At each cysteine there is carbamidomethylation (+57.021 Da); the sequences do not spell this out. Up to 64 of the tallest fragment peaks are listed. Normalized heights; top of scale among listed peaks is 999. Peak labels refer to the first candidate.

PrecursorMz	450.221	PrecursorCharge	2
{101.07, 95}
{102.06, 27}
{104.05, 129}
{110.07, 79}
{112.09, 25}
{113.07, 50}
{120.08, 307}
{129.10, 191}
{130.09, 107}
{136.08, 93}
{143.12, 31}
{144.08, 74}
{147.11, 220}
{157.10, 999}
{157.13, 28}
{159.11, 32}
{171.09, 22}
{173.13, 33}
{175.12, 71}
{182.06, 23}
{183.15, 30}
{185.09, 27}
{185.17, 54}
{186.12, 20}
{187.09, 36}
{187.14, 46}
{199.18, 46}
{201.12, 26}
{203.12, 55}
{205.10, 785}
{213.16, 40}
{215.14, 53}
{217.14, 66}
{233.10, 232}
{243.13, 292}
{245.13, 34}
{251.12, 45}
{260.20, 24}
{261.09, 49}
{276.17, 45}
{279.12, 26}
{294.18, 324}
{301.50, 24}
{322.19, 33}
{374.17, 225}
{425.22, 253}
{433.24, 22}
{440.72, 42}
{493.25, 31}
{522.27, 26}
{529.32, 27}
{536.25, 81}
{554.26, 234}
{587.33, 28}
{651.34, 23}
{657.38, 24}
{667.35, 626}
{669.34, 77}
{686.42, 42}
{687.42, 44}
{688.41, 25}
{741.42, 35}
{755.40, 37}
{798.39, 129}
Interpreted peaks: 205.10 (a2) | 667.35 (y5) | 294.18 (y2) | 120.08 (imm(F)) | 243.13 (int(IE)) | 425.22 (y3) | 554.26 (y4) | 233.10 (b2) | 374.17 (int(MIE)) | 147.11 (y1) | 129.10 (y1-H2O) | 798.39 (y6) | 104.05 (imm(M)) | 130.09 (y1-NH3) | 536.25 (y4-H2O) | 217.14 (int(MI-CO)) | 215.14 (int(IE-CO)) | 261.09 (int(EM)) | 276.17 (y2-H2O) | 245.13 (int(MI)) | 102.06 (imm(E)) | 279.12 (int(MF))
Candidate sequences:
* TMIEMFK | 0.99
Elemental formula: C40H66N8O11S2 | Calculated mass: 898.4292 Da | Bonds covered: 6 of 6 | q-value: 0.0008 | Stretches of unproven order: none

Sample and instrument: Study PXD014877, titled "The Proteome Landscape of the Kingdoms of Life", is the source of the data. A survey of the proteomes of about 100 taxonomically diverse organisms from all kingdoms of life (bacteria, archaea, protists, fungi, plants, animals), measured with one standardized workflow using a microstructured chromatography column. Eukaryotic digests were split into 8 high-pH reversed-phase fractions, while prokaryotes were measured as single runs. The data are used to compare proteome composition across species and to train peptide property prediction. Conditions of this sample: organism: Gallus gallus; fraction: high-pH fraction 7. Proteins were proteolysed with trypsin. Fragmentation by HCD; spectra measured on Q Exactive.